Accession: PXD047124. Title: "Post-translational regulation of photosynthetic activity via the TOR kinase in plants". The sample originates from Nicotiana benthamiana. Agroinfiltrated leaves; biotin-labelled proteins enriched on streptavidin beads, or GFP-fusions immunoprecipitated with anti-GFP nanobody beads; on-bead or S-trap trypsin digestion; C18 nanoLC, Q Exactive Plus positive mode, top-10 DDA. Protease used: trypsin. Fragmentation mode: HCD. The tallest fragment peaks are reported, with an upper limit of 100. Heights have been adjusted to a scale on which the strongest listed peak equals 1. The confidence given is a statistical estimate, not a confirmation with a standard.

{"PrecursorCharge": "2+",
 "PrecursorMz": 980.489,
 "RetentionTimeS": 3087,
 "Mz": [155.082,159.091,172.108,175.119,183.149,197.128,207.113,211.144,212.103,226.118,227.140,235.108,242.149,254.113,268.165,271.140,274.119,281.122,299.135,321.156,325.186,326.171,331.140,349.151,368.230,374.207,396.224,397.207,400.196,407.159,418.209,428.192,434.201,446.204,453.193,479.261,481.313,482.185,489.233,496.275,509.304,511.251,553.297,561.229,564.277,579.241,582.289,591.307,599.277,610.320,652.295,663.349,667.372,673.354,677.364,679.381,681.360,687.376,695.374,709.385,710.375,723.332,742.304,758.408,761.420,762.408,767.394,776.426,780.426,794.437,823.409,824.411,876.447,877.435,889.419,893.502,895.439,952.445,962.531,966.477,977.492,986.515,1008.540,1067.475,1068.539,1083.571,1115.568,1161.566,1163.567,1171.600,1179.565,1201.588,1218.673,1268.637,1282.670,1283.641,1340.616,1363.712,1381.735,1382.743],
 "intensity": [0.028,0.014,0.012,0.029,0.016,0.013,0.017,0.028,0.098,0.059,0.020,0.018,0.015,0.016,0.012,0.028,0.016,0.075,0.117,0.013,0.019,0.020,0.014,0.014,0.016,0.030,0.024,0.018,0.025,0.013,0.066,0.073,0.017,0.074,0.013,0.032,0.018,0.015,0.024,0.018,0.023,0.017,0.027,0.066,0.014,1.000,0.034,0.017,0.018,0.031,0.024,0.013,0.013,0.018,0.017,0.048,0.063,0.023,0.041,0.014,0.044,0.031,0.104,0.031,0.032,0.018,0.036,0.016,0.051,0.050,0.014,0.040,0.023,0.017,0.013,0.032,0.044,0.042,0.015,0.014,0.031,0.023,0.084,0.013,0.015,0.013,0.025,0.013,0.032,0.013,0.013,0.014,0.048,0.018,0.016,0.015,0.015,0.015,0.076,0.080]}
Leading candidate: IAGGPLGEVVDPLYPGGSFD [confident]
Modified residues: none | Molecular formula: C90H134N20O29 | Bond coverage: 10 of 19 | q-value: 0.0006 | Protein: Chlorophyll a-b binding protein, chloroplastic (LOC107772871, A0A1S3Y6H9) | Protein positions: 178-197 | Observed mass: 1958.963 Da | Order not shown by the fragments: I1-G3, G4-P5, G7-E8, P12-L13, G16-D20
Labelled peaks: 155.082 = int. GP, 183.149 = int. PL-CO, 207.113 = int. SF-CO, 211.144 = int. PL, 212.103 = int. GGP, 235.108 = int. SF, 242.149 = b3, 268.165 = int. GPL, 299.135 = int. PGGS, 325.186 = int. GGPL, 326.171 = int. DPL, 349.151 = int. GGSF, 368.230 = a5, 374.207 = int. PLY, 396.224 = b5, 397.207 = int. PLGE, 407.159 = y4-H2O, 446.204 = int. PGGSF, 481.313 = a6, 482.185 = y5, 489.233 = int. DPLY, 496.275 = int. PLGEV, 509.304 = b6, 561.229 = y6-H2O, 579.241 = y6, 667.372 = a8, 677.364 = b8-H2O, 695.374 = b8, 742.304 = y7, 776.426 = b9-H2O, 794.437 = b9, 893.502 = b10, 952.445 = y9, 1008.540 = b11, 1067.475 = y10, 1218.673 = b13, 1363.712 = b14-H2O, 1381.735 = b14, 1382.743 = b14 isotope